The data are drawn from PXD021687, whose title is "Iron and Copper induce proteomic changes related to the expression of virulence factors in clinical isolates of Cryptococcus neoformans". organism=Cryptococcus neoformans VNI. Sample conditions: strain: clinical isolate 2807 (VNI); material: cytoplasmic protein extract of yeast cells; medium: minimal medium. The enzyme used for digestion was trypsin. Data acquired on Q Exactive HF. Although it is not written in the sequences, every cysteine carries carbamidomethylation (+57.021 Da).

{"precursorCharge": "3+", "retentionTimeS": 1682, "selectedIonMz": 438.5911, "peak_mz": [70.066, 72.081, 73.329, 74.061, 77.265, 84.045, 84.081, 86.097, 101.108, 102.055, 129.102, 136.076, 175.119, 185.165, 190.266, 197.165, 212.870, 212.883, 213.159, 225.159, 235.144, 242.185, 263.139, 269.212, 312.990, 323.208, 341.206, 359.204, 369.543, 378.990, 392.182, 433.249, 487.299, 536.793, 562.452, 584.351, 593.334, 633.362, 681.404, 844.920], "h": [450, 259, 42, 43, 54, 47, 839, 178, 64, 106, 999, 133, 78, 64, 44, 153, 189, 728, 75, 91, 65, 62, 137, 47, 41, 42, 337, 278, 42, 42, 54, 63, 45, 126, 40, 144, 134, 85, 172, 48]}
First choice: KIVYEPPKPSR, 0.99
Mods: none
Molecular formula: C61H100N16O16
Intensity explained: 61%
Cleavages seen: 7 of 10
From protein: quinol--cytochrome-c reductase (CNAG_05909, J9VUE0)
Residues: 305-315
Precursor neutral mass: 1312.751 Da
Residues whose order the peaks leave open: V3-E5, P9-S10
Assignments: y1 175.119; y3 359.204; y4 487.299; y5 584.351; y6 681.404; y6++ 341.206; y9++ 536.793; y10++ 593.334; b2 242.185; b5 633.362; b2-NH3 225.159; a1 101.108; int(IV-CO) 185.165; int(IV) 213.159; int(VY-CO) 235.144; int(VY) 263.139; int(PPK) 323.208; int(VYE) 392.182; P immonium 70.066; V immonium 72.081; E-H2O immonium 84.045; K-NH3 immonium 84.081; L/I immonium 86.097; E immonium 102.055; Y immonium 136.076